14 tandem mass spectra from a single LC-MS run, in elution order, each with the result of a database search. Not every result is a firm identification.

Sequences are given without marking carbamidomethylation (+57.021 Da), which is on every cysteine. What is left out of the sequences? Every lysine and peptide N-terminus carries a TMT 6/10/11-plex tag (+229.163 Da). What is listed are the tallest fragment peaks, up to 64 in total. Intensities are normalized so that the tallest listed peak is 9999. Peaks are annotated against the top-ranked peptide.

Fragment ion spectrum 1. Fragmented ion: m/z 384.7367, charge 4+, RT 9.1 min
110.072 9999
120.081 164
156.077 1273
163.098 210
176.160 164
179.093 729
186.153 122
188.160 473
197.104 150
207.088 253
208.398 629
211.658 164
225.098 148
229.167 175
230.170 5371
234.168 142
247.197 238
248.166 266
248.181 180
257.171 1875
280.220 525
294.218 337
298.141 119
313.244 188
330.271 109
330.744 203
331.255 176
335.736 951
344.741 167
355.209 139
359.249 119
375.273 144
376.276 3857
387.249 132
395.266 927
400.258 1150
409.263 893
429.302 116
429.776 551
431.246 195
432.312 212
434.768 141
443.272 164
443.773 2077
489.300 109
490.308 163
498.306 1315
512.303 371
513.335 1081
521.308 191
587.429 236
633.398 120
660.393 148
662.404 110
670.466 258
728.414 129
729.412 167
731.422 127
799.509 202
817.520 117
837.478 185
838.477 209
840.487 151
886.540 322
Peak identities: none made
Assignment: no peptide assigned

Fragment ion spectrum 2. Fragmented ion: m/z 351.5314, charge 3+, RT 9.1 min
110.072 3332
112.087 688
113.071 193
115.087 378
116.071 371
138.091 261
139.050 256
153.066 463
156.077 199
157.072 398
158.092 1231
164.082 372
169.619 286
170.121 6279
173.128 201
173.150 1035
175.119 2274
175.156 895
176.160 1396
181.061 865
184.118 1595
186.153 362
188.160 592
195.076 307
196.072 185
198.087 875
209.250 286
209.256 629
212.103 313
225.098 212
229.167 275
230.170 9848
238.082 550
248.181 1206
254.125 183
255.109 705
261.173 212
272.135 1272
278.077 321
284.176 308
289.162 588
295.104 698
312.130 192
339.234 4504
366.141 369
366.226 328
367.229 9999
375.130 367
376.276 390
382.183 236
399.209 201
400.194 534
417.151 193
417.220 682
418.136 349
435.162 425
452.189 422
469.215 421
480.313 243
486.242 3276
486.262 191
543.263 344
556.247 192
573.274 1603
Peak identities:
110.07  immonium H
112.09  immonium R-NH3
158.09  y1-NH3
175.12  y1
184.12  b1^2+
198.09  int S(-h2o)Q
230.17  tag ion
272.14  y2-NH3
284.18  b3^2+
289.16  y2
312.13  int S(-h2o)QN
339.23  a1
367.23  b1
399.21  y3-H2O
400.19  y3-NH3
417.22  y3
469.22  y4-NH3
480.31  b2
486.24  y4
556.25  y5-NH3
573.27  y5
Assignment: HLSS(-h2o)QNR
Match confidence: 90%

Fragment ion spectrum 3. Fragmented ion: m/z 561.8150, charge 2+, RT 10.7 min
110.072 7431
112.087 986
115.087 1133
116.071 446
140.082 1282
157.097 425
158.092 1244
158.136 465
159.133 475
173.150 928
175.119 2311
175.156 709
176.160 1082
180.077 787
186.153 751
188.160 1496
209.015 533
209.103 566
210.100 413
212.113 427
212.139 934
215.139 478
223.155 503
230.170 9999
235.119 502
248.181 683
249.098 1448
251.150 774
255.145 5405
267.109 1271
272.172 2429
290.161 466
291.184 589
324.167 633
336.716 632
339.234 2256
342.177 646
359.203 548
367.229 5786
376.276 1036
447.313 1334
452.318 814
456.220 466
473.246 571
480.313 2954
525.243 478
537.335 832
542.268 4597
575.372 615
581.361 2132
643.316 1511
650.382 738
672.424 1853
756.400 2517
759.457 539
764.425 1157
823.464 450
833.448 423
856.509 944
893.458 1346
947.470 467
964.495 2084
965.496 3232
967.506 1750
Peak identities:
110.07  immonium H
112.09  immonium R-NH3
158.09  y1-NH3
175.12  y1
215.14  int LT
230.17  tag ion
255.15  y2-NH3
272.17  y2
339.23  a1
342.18  y3-NH3
359.20  y3
367.23  b1
452.32  a2
456.22  y4-NH3
473.25  y4
480.31  b2
525.24  y5-NH3
542.27  y5
581.36  b3
643.32  y6
650.38  b4
756.40  y7
764.43  b5
833.45  b6-H2O
Assignment: HLTS(-h2o)NSPR
Match confidence: 90%

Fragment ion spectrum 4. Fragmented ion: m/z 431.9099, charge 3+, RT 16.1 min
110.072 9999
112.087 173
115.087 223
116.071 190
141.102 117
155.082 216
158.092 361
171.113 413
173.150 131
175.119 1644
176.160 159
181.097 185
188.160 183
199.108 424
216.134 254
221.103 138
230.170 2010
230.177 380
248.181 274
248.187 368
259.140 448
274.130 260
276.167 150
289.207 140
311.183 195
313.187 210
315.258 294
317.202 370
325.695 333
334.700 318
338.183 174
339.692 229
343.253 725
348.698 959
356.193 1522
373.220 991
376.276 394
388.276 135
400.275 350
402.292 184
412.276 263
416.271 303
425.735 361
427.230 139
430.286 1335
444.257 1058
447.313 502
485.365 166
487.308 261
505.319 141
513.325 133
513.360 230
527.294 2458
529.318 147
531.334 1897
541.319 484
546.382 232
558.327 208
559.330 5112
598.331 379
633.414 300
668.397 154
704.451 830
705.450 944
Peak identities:
110.07  immonium H
112.09  immonium R-NH3
155.08  int AT(-h2o)
158.09  y1-NH3
171.11  int PT-CO
175.12  y1
181.10  int PT-H2O
199.11  int PT
230.17  tag ion
259.14  y2-NH3
276.17  y2
315.26  a1
339.69  b4-H2O^2+
343.25  b1
348.70  b4^2+
356.19  y3-NH3
373.22  y3
402.29  a2
412.28  b2-H2O
425.74  b6^2+
427.23  y4-NH3
430.29  b2
444.26  y4
527.29  y5
531.33  a3
541.32  b3-H2O
559.33  b3
598.33  y6
Assignment: LSEHAT(-h2o)APTR
Match confidence: 90%

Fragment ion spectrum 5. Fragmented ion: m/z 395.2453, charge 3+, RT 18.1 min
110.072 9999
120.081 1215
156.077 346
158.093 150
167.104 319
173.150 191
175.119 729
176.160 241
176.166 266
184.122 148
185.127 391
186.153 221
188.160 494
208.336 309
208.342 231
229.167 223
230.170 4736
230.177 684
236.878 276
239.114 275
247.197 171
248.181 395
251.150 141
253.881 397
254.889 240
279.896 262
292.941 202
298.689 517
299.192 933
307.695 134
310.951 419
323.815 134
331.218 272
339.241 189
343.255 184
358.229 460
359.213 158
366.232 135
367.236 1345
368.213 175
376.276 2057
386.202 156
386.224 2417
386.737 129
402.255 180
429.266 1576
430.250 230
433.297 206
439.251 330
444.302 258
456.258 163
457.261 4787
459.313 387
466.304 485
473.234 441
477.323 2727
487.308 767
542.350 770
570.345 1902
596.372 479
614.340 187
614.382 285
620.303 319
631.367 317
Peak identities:
110.07  immonium H
185.13  int AL
230.17  tag ion
239.11  int HT
251.15  int LH
298.69  y3-H2O^2+
299.19  b1
307.70  y3^2+
358.23  a2
368.21  b2-H2O
376.28  y1
386.22  b2
429.27  a3
439.25  b3-H2O
457.26  b3
459.31  y2-H2O
477.32  y2
542.35  a4
570.35  b4
596.37  y3-H2O
614.38  y3
Assignment: S(-h2o)SALHTK
Match confidence: 65%
Next best: SS(-h2o)ALHTK - 20%
The site of the modification is ambiguous.

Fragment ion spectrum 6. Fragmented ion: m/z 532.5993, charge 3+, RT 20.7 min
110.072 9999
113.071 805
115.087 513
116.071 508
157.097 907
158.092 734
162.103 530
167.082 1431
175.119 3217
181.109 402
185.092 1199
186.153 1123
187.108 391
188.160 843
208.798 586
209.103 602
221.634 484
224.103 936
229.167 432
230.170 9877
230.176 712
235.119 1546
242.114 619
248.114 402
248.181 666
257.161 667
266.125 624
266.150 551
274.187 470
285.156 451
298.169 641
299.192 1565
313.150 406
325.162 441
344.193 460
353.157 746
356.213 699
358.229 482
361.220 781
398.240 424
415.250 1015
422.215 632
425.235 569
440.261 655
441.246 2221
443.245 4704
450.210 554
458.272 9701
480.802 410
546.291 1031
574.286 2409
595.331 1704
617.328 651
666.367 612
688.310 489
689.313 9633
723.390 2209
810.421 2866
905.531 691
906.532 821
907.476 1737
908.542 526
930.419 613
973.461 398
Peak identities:
110.07  immonium H
157.10  int PS-CO
158.09  y1-NH3
167.08  int PS-H2O
175.12  y1
181.11  int AH-CO
185.09  int PS
187.11  int SV
209.10  int AH
224.10  int PSG-H2O
230.17  tag ion
235.12  int HP
242.11  int PSG
257.16  y2-NH3
266.13  int GAH
274.19  y2
298.17  y5^2+
299.19  b1
313.15  int PSGA
344.19  y3-NH3
353.16  int SGAH
356.21  b2
361.22  y3
415.25  a3
425.24  b3-H2O
440.26  y4-H2O
441.25  y4-NH3
443.25  b3
450.21  int PSGAH
458.27  y4
546.29  a4
574.29  b4
595.33  y5
666.37  y6
689.31  b5
723.39  y7
810.42  y8
907.48  y9
930.42  b8
Assignment: S(-h2o)GSMDPSGAHPSVR
Match confidence: 80%
Next best: SGS(-h2o)MDPSGAHPSVR - 5%
The site of the modification is ambiguous.

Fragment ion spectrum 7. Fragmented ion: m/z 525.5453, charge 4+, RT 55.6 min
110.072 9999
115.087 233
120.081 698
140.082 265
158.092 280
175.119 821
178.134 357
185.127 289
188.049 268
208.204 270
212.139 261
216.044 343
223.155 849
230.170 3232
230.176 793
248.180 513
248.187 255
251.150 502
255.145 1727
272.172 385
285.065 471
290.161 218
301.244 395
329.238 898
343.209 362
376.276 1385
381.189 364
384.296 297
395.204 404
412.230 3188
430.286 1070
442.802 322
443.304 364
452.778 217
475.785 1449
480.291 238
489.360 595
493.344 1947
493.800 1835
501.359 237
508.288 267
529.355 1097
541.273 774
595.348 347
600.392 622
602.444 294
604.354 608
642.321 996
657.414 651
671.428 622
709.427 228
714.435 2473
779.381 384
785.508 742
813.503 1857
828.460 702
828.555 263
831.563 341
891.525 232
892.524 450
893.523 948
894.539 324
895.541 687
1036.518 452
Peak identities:
110.07  immonium H
158.09  y1-NH3
175.12  y1
223.16  int HI-CO
230.17  tag ion
251.15  int HI
255.15  y2-NH3
272.17  y2
301.24  a1
329.24  b1
343.21  y3
381.19  y7-H2O^2+
395.20  y4-NH3
412.23  y4
430.29  b2
475.79  b8^2+
501.36  a3
529.36  b3
541.27  y5
595.35  b11-H2O^2+
600.39  b4
604.35  b11^2+
642.32  y6
657.41  b5
714.44  b6
779.38  y7
785.51  a7
813.50  b7
1036.52  y10
Assignment: VTVAGGVHISGLHTES(-h2o)APR
Match confidence: 90%

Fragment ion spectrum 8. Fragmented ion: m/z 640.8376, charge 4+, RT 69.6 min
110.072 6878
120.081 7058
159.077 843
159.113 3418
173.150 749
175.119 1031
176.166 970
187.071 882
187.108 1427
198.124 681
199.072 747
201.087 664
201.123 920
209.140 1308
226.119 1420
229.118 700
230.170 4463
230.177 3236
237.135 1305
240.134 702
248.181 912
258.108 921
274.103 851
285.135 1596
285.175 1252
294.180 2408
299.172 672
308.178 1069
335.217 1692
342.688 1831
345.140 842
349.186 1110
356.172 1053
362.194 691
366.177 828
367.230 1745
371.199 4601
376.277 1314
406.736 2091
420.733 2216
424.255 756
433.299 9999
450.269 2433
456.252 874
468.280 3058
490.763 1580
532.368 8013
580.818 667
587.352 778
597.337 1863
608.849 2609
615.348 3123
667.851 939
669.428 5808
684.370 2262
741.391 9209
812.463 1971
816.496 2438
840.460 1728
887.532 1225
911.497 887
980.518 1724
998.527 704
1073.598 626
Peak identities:
110.07  immonium H
120.08  immonium F
159.08  int AS
159.11  int SV-CO
187.07  int GE
187.11  int SV
201.09  int EA
201.12  int VE-CO
209.14  int HV-CO
226.12  int S(-h2o)GV
229.12  int VE
230.17  tag ion
237.14  int HV
258.11  int GEA
274.10  int SGE
285.14  int FH
299.17  b3-H2O^2+
308.18  b3^2+
335.22  y4^2+
342.69  b4^2+
345.14  int SGEA
356.17  int AFH
362.19  b5-H2O^2+
367.23  b1
371.20  b5^2+
376.28  y1
420.73  b6^2+
433.30  y2
450.27  b2-H2O
456.25  b7^2+
468.28  b2
490.76  b8-H2O^2+
532.37  y3
580.82  y9^2+
587.35  a3
597.34  b3-H2O
615.35  b3
667.85  y11^2+
669.43  y4
684.37  b4
741.39  b5
812.46  a6
816.50  y5
840.46  b6
887.53  y6
911.50  b7
980.52  b8-H2O
998.53  b8
1073.60  y8
Assignment: HTFS(-h2o)GVASVESSSGEAFHVGK
Match confidence: 90%

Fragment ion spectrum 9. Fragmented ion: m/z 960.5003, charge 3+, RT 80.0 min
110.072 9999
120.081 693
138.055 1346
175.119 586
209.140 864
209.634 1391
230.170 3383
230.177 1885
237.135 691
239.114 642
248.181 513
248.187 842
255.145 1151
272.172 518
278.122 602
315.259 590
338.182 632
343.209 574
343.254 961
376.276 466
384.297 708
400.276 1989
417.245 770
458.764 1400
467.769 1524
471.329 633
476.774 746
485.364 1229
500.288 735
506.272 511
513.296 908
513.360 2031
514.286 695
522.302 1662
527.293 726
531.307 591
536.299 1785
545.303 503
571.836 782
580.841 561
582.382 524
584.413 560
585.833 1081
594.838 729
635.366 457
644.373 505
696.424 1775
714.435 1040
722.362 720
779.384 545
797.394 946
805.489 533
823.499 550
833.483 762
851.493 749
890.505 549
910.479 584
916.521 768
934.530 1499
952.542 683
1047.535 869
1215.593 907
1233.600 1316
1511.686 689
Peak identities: none made
Assignment: unidentified

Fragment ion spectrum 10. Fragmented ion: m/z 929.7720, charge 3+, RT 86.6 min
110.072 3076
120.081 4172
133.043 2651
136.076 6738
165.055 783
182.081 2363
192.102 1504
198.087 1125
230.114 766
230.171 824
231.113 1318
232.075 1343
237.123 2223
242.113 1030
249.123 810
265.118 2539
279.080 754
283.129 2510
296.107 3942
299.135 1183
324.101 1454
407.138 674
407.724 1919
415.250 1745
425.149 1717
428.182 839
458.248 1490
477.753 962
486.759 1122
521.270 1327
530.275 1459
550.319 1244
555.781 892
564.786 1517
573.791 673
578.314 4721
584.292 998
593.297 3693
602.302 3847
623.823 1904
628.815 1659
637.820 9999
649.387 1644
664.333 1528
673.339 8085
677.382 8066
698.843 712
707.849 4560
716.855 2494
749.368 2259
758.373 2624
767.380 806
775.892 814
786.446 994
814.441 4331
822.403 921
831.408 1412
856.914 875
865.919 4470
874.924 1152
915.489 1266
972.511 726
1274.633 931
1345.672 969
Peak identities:
110.07  immonium H
120.08  immonium F
133.04  immonium C(cam)
136.08  immonium Y
182.08  y1
230.11  int TQ
230.17  tag ion
231.11  int FT-H2O
232.08  int AC
249.12  int FT
265.12  y2-H2O
283.13  y2
296.11  int CY-CO
324.10  int CY
407.14  int CYT-H2O
407.72  b5^2+
415.25  b2
425.15  int CYT
428.18  y3-H2O
458.25  b6^2+
477.75  b7-H2O^2+
486.76  b7^2+
521.27  b8-H2O^2+
530.28  b8^2+
550.32  a3
564.79  b9-H2O^2+
573.79  b9^2+
578.31  b3
593.30  b10-H2O^2+
602.30  b10^2+
628.82  b11-H2O^2+
637.82  b11^2+
649.39  a4
664.33  b12-H2O^2+
673.34  b12^2+
677.38  b4
707.85  b13-H2O^2+
716.86  b13^2+
758.37  b14-H2O^2+
767.38  b14^2+
786.45  a5
814.44  b5
822.40  b15-H2O^2+
831.41  b15^2+
865.92  b16-H2O^2+
874.92  b16^2+
915.49  b6
972.51  b7
1274.63  b11
1345.67  b12
Assignment: GQYVHTGSSGAASTQSLFTACYTY selected as M+1
Match confidence: 99%

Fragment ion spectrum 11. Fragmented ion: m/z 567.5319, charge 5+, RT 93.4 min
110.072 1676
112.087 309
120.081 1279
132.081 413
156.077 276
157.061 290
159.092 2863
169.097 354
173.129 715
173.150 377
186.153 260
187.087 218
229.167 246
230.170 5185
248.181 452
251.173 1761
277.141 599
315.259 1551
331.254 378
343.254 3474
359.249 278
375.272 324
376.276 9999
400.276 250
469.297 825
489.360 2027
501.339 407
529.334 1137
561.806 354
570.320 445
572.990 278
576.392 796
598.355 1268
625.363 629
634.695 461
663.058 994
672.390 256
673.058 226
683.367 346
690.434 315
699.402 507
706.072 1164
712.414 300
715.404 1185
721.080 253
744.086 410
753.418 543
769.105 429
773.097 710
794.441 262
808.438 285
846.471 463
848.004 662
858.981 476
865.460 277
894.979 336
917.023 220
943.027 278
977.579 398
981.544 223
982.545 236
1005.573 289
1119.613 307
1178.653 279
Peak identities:
110.07  immonium H
112.09  immonium R-NH3
120.08  immonium F
159.09  immonium W
169.10  int PA
230.17  tag ion
315.26  a1
343.25  b1
359.25  y1-NH3
376.28  y1
489.36  y2
501.34  a2
529.33  b2
561.81  b7-NH3^2+
570.32  b7^2+
576.39  y3
598.36  b3
634.70  b14^3+
672.39  b15^3+
683.37  b9^2+
690.43  y4
699.40  b4
712.41  y16^3+
715.40  b16^3+
753.42  b17^3+
769.11  y18^3+
846.47  b5
848.00  y13^2+
858.98  b12-NH3^2+
943.03  b14-NH3^2+
Assignment: LWS(-h2o)TFHRPELVRPALENSLK
Match confidence: 85%
Next best: LWST(-h2o)FHRPELVRPALENSLK - 5%
The site of the modification is ambiguous.

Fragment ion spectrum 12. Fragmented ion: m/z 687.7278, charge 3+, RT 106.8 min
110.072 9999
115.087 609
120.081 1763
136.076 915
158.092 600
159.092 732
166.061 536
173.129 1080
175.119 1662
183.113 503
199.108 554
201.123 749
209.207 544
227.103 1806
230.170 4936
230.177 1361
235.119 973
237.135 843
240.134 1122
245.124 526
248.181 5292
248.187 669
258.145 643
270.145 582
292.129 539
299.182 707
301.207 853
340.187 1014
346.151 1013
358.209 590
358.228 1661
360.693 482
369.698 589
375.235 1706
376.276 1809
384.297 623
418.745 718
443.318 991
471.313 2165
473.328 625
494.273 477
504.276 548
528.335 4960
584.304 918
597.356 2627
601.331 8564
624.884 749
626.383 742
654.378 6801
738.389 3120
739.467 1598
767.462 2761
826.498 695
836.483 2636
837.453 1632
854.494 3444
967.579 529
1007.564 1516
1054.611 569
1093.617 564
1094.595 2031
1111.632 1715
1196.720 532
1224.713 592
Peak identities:
110.07  immonium H
158.09  y1-NH3
173.13  int LS-CO
175.12  y1
183.11  int LS-H2O
199.11  int PE-CO
201.12  int LS
227.10  int PE
230.17  tag ion
235.12  int HP
237.14  int VH
240.13  int LGS(-h2o)
245.12  y2-NH3
258.15  int GLS
301.21  b1
340.19  int PEL
358.21  y3-NH3
358.23  b2
360.69  y6-H2O^2+
369.70  y6^2+
375.24  y3
443.32  a3
471.31  b3
504.28  y4
528.34  b4
584.30  y5-NH3
597.36  b5
601.33  y5
626.38  a6
654.38  b6
738.39  y6
739.47  a7
767.46  b7
826.50  a8
836.48  b8-H2O
837.45  y7
854.49  b8
967.58  b9
1007.56  y9
1054.61  b10
1093.62  b11-H2O
1094.60  y10
1111.63  b11
1196.72  a12
1224.71  b12
Assignment: AGLGS(-h2o)GLSLSGLVHPELSR
Match confidence: 90%

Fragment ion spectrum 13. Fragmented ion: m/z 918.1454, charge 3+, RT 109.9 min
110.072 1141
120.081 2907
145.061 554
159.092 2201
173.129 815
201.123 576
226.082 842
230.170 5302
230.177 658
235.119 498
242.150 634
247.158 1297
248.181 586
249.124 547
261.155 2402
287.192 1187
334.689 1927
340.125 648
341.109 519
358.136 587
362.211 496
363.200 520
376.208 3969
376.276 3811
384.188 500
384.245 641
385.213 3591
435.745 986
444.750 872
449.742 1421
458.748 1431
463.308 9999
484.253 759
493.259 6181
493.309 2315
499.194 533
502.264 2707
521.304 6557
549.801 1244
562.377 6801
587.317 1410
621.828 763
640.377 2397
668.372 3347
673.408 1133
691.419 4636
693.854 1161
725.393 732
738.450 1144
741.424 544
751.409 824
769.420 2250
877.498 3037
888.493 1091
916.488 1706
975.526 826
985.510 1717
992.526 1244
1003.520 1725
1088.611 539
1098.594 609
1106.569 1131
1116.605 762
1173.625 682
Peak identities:
110.07  immonium H
120.08  immonium F
145.06  int GS
159.09  immonium W
173.13  int SL-CO
201.12  int SL
230.17  tag ion
235.12  int PH
242.15  int LQ
249.12  int FT
261.16  b3^2+
287.19  b1
334.69  b4^2+
358.14  int QND
376.21  b5-H2O^2+
376.28  y1
384.25  b2
385.21  b5^2+
449.74  b6-H2O^2+
458.75  b6^2+
463.31  y2
493.26  b7-H2O^2+
493.31  a3
502.26  b7^2+
521.30  b3
549.80  b8-H2O^2+
562.38  y3
587.32  b9^2+
621.83  b10-H2O^2+
640.38  a4
668.37  b4
673.41  y4-H2O
691.42  y4
693.85  b12-H2O^2+
741.42  a5
751.41  b5-H2O
769.42  b5
877.50  y5
888.49  a6
916.49  b6
975.53  a7
985.51  b7-H2O
992.53  y6
1003.52  b7
1088.61  a8
1098.59  b8-H2O
1106.57  y7
1116.61  b8
1173.63  b9
Assignment: GPHFTFSLGSGSLQNDWEVSK selected as M+1
Match confidence: 99%

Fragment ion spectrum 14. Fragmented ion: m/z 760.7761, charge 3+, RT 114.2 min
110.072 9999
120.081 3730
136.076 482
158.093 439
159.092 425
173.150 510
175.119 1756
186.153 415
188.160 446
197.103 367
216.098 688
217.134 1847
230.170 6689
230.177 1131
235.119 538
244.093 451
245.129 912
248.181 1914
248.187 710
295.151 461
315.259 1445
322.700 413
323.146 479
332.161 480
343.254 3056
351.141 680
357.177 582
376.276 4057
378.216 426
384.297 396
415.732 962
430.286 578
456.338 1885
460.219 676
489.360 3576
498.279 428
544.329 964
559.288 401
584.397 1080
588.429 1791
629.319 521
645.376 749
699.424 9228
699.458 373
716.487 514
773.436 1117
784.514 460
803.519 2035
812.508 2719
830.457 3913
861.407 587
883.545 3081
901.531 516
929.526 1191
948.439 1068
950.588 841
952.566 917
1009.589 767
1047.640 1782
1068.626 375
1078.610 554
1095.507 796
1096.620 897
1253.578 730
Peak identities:
110.07  immonium H
120.08  immonium F
216.10  int SQ
217.13  int PF-CO
230.17  tag ion
235.12  int HP
244.09  int QD
245.13  int PF
315.26  a1
332.16  int PFS
343.25  b1
351.14  int S(-h2o)GSH
357.18  int LQD
376.28  y1
456.34  b2
460.22  int PFSQ
489.36  y2
559.29  int PFSQV
584.40  b3
588.43  y3
699.42  b4
699.46  y4-NH3
716.49  y4
784.51  a5
803.52  y5
812.51  b5
883.55  b6
950.59  y6
952.57  b7
1009.59  b8
1047.64  y7
1068.63  a9
1078.61  b9-H2O
1096.62  b9
Assignment: ILQDIAS(-h2o)GSHPFSQVLK
Match confidence: 65%
Next best: ILQDIASGS(-h2o)HPFSQVLK - 25%
The site of the modification is ambiguous.

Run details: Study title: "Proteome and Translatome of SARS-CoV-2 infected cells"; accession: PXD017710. Sample from Homo sapiens. Methanol/chloroform precipitation, urea lysis, LysC/trypsin digestion, C18 SepPak desalting, TMT labelling, pooling, high-pH reversed-phase fractionation (8 fractions); Q Exactive HF. Sample conditions: run type: fraction series; material: cells; fraction: 8. The peptides come from proteins digested with trypsin. Fragmentation was carried out by HCD, with Q Exactive HF as the instrument.